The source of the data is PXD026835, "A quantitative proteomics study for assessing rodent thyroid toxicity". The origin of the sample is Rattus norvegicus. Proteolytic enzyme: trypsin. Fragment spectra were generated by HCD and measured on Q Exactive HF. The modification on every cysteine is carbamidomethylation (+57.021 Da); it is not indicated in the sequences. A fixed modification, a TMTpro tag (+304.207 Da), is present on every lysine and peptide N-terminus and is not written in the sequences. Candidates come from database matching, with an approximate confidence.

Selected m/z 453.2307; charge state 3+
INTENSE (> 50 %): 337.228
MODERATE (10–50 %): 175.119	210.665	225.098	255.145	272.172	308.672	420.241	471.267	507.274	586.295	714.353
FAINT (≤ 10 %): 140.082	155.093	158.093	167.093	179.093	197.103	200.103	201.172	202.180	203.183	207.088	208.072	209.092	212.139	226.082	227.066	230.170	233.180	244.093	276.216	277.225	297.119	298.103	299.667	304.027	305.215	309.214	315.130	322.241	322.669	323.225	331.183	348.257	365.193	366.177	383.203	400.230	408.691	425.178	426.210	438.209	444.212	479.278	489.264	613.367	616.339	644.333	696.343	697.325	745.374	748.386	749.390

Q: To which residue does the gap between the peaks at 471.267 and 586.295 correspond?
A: Taking the difference yields 115.028, in agreement with aspartate (D), residue mass 115.027.

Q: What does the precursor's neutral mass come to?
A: 1356.670 Da [(m/z − 1.00728) × 3].

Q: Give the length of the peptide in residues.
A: 9 residues in total.

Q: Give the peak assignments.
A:
175.12 → y(1) +R
272.17 → y(2) +P
400.23 → y(3) +Q
471.27 → y(4) +A
586.30 → y(5) +D
714.35 → y(6) +Q
426.21 → y(7)++ +H
420.24 → b(1) +D
507.27 → b(2) +S
644.33 → b(3) +H
322.67 → b(3)++
444.21 → b(5)++ +QD
158.09 → y(1)-NH3
255.15 → y(2)-NH3
383.20 → y(3)-NH3
696.34 → y(6)-H2O
697.33 → y(6)-NH3
489.26 → b(2)-H2O
479.28 → a(2)
616.34 → a(3)
197.10 → internal SH-CO
200.10 → internal AQ
207.09 → internal SH-H2O
225.10 → internal SH
244.09 → internal QD
315.13 → internal QDA
305.22 → cleaved tag

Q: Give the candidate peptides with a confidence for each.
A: DSHQDAQPR
Confidence in the match: firm, 99%

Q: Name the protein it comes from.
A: Solute carrier organic anion transporter family member 2B1 (Slco2b1, Q9JHI3), residues 26 to 34.